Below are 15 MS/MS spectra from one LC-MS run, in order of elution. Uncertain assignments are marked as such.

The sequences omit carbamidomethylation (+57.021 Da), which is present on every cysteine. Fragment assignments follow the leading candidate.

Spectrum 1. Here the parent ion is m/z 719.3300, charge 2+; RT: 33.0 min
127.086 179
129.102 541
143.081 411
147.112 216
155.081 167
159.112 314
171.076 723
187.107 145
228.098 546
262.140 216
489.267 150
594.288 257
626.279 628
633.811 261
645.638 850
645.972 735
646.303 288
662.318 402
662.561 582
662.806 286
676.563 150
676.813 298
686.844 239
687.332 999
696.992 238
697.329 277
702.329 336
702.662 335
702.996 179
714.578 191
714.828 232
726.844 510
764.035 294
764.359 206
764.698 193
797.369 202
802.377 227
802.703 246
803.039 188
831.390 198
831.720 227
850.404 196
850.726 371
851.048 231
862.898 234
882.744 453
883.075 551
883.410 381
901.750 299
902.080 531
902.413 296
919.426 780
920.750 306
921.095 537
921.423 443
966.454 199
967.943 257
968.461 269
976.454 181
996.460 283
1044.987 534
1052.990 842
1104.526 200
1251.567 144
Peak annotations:
ion	m/z
y1-H2O	129.102
y1	147.112
a2	159.112
b2	187.107
y2	262.140
y4	489.267
y10^2	626.279
precursor-CH4SO^2	687.332
y8	976.454
y9	1104.526
y10	1251.567
What it could be:
- SVM(+15.99)QDEKDVQDK: 90%

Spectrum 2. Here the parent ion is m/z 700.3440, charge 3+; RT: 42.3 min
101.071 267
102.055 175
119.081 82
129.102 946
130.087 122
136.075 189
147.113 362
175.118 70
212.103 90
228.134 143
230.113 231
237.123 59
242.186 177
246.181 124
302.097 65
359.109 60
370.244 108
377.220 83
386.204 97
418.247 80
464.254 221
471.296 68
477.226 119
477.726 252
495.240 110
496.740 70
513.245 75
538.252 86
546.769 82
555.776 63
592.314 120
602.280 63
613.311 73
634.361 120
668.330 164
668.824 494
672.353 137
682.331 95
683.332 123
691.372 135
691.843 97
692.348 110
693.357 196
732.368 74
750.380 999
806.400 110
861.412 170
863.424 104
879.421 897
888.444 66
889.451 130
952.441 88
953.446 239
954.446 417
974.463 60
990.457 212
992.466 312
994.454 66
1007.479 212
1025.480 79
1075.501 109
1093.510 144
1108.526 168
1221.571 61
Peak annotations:
ion	m/z
immonium Q	101.071
immonium E	102.055
y1-H2O	129.102
y1-NH3	130.087
immonium Y	136.075
y1	147.113
int(QT-H2O)	212.103
int(QT)	230.113
b2	242.186
y2	246.181
b3	370.244
y3	377.220
y4	464.254
b4	471.296
y9-H2O^2	495.240
b10-NH3^2	538.252
b10^2	546.769
y5	592.314
b11-NH3^2	602.280
b5	634.361
b6	691.372
y6	693.357
y7-H2O	732.368
y7	750.380
y8-H2O	861.412
y8	879.421
b9-NH3	974.463
y9-NH3	990.457
y9	1007.479
b10-NH3	1075.501
y10	1108.526
What it could be:
- IKQTYGNGETQEGTQSMVK: 99%

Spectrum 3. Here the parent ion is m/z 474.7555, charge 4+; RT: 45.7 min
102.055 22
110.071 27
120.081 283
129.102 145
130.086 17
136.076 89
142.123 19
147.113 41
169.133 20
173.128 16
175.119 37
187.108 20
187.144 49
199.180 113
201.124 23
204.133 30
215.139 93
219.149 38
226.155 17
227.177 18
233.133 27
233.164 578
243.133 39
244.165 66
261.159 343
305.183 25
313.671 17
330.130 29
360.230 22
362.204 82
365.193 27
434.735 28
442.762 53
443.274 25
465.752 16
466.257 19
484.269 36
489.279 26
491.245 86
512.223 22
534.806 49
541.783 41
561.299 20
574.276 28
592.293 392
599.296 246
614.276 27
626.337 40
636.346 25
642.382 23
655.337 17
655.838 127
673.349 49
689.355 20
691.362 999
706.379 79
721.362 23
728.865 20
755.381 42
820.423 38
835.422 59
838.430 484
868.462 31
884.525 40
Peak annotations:
ion	m/z
immonium E	102.055
y1	175.119
a2	187.144
b2	215.139
y7^2	442.762
y9^2	534.806
y15^3	561.299
int(PKGESD)	614.276
y13^2	728.865
y7	884.525
What it could be:
- ITPKGESDPSPEEKLLR: 90%
Apparently also in the isolation window: IIDDVLEHGKER (3+), giving b2 227.177, y4 489.279, y5 626.337, y6 755.381, y7 868.462

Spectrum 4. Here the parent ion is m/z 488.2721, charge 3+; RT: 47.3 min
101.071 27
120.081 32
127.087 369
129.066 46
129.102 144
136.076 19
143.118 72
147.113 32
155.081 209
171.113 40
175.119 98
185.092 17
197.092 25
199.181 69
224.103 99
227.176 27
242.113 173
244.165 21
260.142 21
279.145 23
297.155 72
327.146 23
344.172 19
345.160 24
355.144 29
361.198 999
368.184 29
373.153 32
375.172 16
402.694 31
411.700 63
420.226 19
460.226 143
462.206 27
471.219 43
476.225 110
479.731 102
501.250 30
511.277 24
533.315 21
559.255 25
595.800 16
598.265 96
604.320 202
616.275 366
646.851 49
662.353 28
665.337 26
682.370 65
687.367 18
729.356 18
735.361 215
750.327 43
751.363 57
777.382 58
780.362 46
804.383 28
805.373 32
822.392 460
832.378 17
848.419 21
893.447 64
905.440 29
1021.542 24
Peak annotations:
ion	m/z
immonium Q	101.071
immonium Y	136.076
a2	143.118
b2	171.113
y1	175.119
y8^2	511.277
y11^2	646.851
y5	665.337
y12^2	682.370
y6	780.362
y7	893.447
y8	1021.542
What it could be:
- VAGTLKIDQAQYR: 90%
Apparently also in the isolation window: AGADEICIK (2+), giving b2 129.066, y1 147.113, y3 420.226, y4 533.315, y5 662.353, y6 777.382, y7 848.419, y8 905.440

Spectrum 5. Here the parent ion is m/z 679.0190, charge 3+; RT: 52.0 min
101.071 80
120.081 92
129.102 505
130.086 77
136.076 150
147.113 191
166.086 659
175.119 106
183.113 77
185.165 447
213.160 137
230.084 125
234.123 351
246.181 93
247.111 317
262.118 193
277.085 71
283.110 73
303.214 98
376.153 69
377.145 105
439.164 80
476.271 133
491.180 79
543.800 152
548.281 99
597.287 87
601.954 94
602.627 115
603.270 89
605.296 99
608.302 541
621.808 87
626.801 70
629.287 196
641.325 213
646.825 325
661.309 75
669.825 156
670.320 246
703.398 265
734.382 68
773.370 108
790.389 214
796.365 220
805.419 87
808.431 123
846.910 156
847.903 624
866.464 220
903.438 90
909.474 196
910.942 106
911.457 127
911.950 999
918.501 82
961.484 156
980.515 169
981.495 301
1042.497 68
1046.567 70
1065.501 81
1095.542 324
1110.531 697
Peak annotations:
ion	m/z
immonium Q	101.071
immonium Y	136.076
y1	175.119
a2	185.165
b2	213.160
y9^2	605.296
y14^3	608.302
y15^3	641.325
y10-NH3^2	661.309
y12^2	790.389
y13^2	847.903
y14-NH3^2	903.438
y14^2	911.950
y15^2	961.484
What it could be:
- IVKDQLEERLSEEQYR: 90%
Apparently also in the isolation window: VM(+15.99)EDYGAVTEVK (2+), giving y1 147.113, y2 246.181, b2 247.111, b3 376.153, y4 476.271, b4 491.180, y7 703.398, y8 866.464, y9 981.495, y10 1110.531

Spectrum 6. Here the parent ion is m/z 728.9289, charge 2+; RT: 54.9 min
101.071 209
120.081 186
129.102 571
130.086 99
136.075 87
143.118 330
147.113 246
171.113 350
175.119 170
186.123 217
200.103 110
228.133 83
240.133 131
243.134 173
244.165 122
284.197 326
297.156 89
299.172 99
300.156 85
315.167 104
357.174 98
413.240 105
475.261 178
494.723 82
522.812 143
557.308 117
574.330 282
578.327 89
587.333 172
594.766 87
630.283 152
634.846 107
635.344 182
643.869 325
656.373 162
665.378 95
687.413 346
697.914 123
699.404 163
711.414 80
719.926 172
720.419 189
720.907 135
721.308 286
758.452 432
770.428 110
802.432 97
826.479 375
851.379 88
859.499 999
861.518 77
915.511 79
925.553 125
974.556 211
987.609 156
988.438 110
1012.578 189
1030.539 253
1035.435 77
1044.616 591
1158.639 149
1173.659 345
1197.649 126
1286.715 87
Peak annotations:
ion	m/z
a2	143.118
b2	171.113
y1	175.119
int(GK)	186.123
int(GAA)	200.103
int(LE)	243.134
b3	284.197
int(EGK-H2O)	297.156
int(LEG)	300.156
int(EGK)	315.167
b4	413.240
y5	475.261
y11^2	522.812
y6-NH3	557.308
y6	574.330
y12-H2O^2	578.327
y12^2	587.333
y13^2	643.869
y7	687.413
b7	699.404
precursor-H2O^2	719.926
precursor-NH3^2	720.419
y8	758.452
y9	859.499
y11	1044.616
y12	1173.659
What it could be:
- GLLEGKTAIVTGAAR: 99%
Apparently also in the isolation window: AVQKDIDVAADALK (2+), giving y1 147.113, b3 299.172, y8 802.432, y9 915.511, y10 1030.539, y11 1158.639

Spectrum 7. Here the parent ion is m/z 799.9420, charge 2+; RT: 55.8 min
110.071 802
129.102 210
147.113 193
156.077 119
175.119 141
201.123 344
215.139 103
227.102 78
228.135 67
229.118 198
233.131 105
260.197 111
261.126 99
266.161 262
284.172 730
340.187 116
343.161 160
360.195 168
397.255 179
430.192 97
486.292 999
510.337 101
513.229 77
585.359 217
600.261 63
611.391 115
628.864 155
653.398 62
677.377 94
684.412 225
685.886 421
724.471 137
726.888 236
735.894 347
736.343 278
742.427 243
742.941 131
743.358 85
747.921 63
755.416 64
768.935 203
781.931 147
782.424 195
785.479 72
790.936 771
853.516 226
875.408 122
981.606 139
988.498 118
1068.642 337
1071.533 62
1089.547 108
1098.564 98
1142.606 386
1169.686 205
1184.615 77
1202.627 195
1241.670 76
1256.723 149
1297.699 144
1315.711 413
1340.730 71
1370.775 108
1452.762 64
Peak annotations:
ion	m/z
immonium H	110.071
y1-H2O	129.102
y1	147.113
a2	201.123
int(LT)	215.139
int(LN)	228.135
b2	229.118
y2-H2O	266.161
y2	284.172
b3	343.161
y3	397.255
b4	430.192
y4	510.337
b5-H2O	513.229
b6-H2O	600.261
y5	611.391
y11^2	628.864
y12-NH3^2	677.377
y12^2	685.886
y6	724.471
b13^2	726.888
y13^2	742.427
precursor-H2O^2	790.936
y7	853.516
b8	875.408
y8	981.606
b9	988.498
y9	1068.642
b10-H2O	1071.533
b10	1089.547
y10	1169.686
b11-H2O	1184.615
b11	1202.627
y11	1256.723
b12-H2O	1297.699
b12	1315.711
y12	1370.775
b13	1452.762
What it could be:
- DLNSTSKELTLLHK: 99%

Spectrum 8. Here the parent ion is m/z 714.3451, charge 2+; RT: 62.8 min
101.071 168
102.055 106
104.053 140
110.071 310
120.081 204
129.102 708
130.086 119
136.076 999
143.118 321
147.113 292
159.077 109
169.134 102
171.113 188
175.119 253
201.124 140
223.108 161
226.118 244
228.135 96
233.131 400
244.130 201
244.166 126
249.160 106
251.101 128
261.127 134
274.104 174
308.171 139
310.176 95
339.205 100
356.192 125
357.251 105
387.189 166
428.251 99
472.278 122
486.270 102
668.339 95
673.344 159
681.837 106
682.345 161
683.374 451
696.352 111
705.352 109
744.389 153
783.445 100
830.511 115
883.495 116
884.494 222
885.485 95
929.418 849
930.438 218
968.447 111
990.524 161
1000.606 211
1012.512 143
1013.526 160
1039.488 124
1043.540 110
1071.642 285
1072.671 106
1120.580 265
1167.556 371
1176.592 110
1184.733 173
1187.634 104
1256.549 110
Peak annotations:
ion	m/z
immonium E	102.055
immonium M	104.053
y1-H2O	129.102
y1-NH3	130.086
immonium Y	136.076
y1	147.113
a2	233.131
b2	261.127
y2	310.176
precursor-CH4SO^2	682.345
y8	968.447
y9	1039.488
y11	1167.556
What it could be:
- M(+15.99)IGAAETELADYK: 90%

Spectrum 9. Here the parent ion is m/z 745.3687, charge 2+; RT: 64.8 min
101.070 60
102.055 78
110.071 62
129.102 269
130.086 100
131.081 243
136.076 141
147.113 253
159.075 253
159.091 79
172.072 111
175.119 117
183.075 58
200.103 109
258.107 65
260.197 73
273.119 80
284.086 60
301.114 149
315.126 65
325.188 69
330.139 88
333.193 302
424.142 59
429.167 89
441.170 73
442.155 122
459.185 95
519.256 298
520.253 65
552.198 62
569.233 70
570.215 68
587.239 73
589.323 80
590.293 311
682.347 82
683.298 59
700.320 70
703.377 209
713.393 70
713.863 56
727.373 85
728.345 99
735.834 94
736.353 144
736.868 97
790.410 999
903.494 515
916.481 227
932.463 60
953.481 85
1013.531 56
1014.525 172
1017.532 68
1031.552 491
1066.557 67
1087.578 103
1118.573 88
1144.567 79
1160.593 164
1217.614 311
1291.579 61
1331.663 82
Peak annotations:
ion	m/z
immonium Q	101.070
immonium E	102.055
y1-H2O	129.102
y1-NH3	130.086
a2	131.081
y1	147.113
b2	159.075
immonium W	159.091
int(NG)	172.072
int(EQ)	258.107
b3	273.119
int(NGE)	301.114
b4	330.139
y2	333.193
b5-H2O	441.170
b5-NH3	442.155
b5	459.185
y4	519.256
b6-H2O	569.233
b6-NH3	570.215
b6	587.239
y5	590.293
b7-NH3	683.298
b7	700.320
y6	703.377
y7	790.410
y8	903.494
y9-NH3	1014.525
y9	1031.552
y10	1160.593
y11	1217.614
y12	1331.663
What it could be:
- SANGEQISLAGEWK: 99%

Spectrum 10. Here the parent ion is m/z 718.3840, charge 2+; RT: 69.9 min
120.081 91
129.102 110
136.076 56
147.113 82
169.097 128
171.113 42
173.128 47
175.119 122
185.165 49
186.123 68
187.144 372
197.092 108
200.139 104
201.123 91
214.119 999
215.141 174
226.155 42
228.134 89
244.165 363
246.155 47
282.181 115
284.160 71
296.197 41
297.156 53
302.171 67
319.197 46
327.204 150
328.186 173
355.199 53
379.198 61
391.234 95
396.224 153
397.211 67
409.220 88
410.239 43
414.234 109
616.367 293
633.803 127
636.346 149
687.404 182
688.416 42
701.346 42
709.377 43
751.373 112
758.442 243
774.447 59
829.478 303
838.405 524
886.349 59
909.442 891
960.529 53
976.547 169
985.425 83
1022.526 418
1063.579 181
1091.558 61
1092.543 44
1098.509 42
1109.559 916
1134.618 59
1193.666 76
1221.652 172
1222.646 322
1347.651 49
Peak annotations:
ion	m/z
immonium Y	136.076
int(IS-CO)	173.128
y1	175.119
a2	186.123
b2-NH3	197.092
int(NI-CO)	200.139
int(IS)	201.123
b2	214.119
int(NI)	228.134
y2	246.155
b3	327.204
b4-H2O	396.224
b4-NH3	397.211
y3	409.220
b4	414.234
y5	636.346
precursor-H2O^2	709.377
y6	751.373
y7	838.405
y8	909.442
y9	1022.526
y10-H2O	1091.558
y10	1109.559
y11	1222.646
What it could be:
- VNISLASDNIYAR: 99%
Apparently also in the isolation window: TLSASFAAAPSITAK (2+), giving y1 147.113, b2 215.141, b3 302.171, y3 319.197, y6 616.367, y7 687.404, y8 758.442, y9 829.478, y10 976.547, y11 1063.579, y12 1134.618, y13 1221.652

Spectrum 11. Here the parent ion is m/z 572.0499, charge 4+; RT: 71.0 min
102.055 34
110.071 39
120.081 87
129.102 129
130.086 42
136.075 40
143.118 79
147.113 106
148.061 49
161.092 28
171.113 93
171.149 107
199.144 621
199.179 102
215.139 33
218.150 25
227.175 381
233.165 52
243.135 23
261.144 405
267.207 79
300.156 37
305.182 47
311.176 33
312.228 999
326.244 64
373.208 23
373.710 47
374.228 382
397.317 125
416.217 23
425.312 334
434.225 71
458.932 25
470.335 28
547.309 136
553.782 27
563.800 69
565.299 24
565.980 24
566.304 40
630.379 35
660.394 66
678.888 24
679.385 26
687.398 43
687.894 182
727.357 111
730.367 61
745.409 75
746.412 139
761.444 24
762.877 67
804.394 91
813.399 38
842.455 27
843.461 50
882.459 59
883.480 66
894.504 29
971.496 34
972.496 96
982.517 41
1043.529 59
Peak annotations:
ion	m/z
immonium E	102.055
immonium H	110.071
immonium F	120.081
y1-H2O	129.102
y1-NH3	130.086
y1	147.113
y3	305.182
y4-H2O	416.217
y4	434.225
y5	547.309
y6	660.394
b14^2	727.357
y7	761.444
b15^2	762.877
b16-H2O^2	804.394
b16^2	813.399
b9	982.517
What it could be:
- DNGGIKLFHPSTGEATLIEGTK: 90%

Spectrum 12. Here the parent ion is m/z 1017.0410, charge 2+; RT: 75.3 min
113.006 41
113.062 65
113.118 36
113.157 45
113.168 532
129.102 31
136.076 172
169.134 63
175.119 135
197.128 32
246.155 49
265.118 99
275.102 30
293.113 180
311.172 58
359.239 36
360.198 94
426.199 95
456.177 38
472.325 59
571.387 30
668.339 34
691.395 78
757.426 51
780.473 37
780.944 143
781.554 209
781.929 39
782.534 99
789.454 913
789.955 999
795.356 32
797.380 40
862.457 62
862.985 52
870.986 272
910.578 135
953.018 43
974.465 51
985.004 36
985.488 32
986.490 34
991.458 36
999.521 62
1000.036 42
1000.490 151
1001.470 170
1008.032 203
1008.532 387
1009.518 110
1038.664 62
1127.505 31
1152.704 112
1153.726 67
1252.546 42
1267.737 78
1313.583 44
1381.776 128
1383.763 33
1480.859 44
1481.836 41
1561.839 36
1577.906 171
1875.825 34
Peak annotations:
ion	m/z
immonium Y	136.076
int(PV-CO)	169.134
y1	175.119
int(PV)	197.128
y2	246.155
a2	265.118
b2-H2O	275.102
b2	293.113
int(PVN)	311.172
y3	359.239
int(PVND)	426.199
b3	456.177
y4	472.325
y5	571.387
int(PVNDNK)	668.339
y12^2	691.395
y14-NH3^2	780.944
y14^2	789.454
y14^2 isotope	789.955
y15-NH3^2	862.457
y15^2	870.986
y8	910.578
precursor-H2O^2	1008.032
precursor-NH3^2	1008.532
y9	1038.664
y10	1152.704
b10	1252.546
y11	1267.737
y12	1381.776
y13	1480.859
y14	1577.906
What it could be:
- EYYPVNDNKEPIVLIAR: 99%

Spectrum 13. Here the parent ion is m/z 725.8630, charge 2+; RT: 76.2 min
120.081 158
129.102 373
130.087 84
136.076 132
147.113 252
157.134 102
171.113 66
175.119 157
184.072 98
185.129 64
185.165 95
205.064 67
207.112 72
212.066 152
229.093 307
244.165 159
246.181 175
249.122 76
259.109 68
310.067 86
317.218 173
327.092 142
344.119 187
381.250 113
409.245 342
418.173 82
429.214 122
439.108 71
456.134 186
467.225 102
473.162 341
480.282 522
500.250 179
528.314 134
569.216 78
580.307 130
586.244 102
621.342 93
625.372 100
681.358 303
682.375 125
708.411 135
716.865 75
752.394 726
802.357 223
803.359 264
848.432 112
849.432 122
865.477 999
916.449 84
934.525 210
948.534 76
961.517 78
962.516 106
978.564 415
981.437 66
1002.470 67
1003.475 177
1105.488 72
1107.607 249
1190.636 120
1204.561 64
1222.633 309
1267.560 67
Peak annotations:
ion	m/z
immonium Y	136.076
int(IA-CO)	157.134
y1	175.119
int(IA)	185.129
b2-NH3	212.066
b2	229.093
b3-NH3	327.092
b3	344.119
b4-NH3	456.134
y3	467.225
b4	473.162
b5-NH3	569.216
y4	580.307
b5	586.244
y5	681.358
precursor-H2O^2	716.865
y6	752.394
y7	865.477
y8	978.564
y9	1107.607
y10	1222.633
What it could be:
- NNDEIIATLYER: 99%

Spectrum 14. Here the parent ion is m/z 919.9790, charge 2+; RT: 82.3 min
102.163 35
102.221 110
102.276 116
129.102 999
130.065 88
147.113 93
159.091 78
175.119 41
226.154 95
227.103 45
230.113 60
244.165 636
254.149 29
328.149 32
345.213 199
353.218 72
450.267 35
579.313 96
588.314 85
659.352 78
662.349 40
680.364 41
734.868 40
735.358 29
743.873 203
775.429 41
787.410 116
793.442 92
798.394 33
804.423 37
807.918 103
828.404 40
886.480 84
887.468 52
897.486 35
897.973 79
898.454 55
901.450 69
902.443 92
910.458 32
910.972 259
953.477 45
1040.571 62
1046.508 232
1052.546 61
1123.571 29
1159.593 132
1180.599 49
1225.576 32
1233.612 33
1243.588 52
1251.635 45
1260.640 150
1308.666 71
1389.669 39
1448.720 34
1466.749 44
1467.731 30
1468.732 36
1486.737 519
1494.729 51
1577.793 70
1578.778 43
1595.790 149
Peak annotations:
ion	m/z
y1-H2O	129.102
y1	147.113
immonium W	159.091
y2-H2O	226.154
int(PE)	227.103
y2	244.165
int(PET)	328.149
y3	345.213
b3	353.218
b4	450.267
b5	579.313
y5	588.314
y6	659.352
b6-H2O	662.349
b6	680.364
y13-H2O^2	734.868
y13-NH3^2	735.358
y13^2	743.873
b7-H2O	775.429
y7	787.410
b7	793.442
b14^2	798.394
y14^2	807.918
y8	886.480
precursor-H2O^2	910.972
b8	953.477
y9	1046.508
b9	1052.546
y10	1159.593
b10	1180.599
b11	1251.635
y11	1260.640
b12	1308.666
y12	1389.669
a13	1466.749
y13-H2O	1468.732
y13	1486.737
b13	1494.729
b14-H2O	1577.793
b14-NH3	1578.778
b14	1595.790
What it could be:
- (-17.03)-QLKPETLCVQAGWTPK: 99%

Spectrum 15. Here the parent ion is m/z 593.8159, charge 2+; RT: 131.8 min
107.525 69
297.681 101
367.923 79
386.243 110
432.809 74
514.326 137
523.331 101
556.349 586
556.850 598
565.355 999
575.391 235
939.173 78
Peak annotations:
ion	m/z
y4	565.355
What it could be:
- SYNKEYRVK: 60%
- another sequence or form: 40%

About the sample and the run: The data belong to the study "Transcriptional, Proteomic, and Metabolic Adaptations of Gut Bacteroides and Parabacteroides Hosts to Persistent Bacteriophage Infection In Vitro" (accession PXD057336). The study asks how gut Bacteroides and Parabacteroides hosts adapt to persistent phage infection (crAss-like and other phages), allowing phage and host to coexist. Four phage-host pairs were serially co-cultured with phage, or without phage as controls, for 5 days in FAB medium, with 4 biological replicates each. Cell pellets and culture supernatants were collected at mid-log phase on day 5 for proteomics. Protease for the digest: trypsin. How were the spectra acquired? On Orbitrap Exploris 480, using HCD.